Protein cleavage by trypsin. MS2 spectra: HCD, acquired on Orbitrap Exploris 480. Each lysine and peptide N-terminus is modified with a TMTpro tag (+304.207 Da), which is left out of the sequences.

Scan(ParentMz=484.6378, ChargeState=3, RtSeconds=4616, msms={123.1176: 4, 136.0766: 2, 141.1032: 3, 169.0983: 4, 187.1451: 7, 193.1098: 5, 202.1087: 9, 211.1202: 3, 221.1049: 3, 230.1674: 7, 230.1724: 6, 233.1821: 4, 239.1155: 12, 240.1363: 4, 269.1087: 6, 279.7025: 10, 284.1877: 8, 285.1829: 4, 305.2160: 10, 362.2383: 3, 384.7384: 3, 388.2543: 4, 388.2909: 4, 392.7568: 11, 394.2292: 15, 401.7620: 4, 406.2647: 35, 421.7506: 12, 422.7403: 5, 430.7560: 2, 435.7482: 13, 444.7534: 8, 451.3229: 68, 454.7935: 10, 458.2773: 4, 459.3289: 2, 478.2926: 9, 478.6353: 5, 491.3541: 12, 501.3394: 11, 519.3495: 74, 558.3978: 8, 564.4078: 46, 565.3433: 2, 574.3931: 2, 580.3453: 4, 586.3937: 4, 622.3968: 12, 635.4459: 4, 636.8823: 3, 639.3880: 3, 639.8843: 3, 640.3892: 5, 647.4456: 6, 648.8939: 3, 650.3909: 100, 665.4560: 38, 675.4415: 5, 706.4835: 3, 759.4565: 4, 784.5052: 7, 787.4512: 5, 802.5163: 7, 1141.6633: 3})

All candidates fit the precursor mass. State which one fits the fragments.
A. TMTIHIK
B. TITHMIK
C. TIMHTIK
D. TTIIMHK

C = TIMHTIK. Ion types: b and y; matched: 4 for A, 5 for B, 11 for C and 2 for D.

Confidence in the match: confident, 99%
Ion assignments:
211.12 → int HT-CO
221.10 → int HT-H2O
239.12 → int HT
269.11 → int MH
305.22 → intact tag
392.76 → y4-H2O++
394.23 → b4++
401.76 → y4++
406.26 → b1
435.75 → b5-H2O++
444.75 → b5++
451.32 → y1
458.28 → y5-H2O++
478.64 → p-H2O+++
491.35 → a2
501.34 → b2-H2O
519.35 → b2
564.41 → y2
622.40 → a3
647.45 → y3-H2O
650.39 → b3
665.46 → y3
759.46 → a4
784.51 → y4-H2O
787.45 → b4
802.52 → y4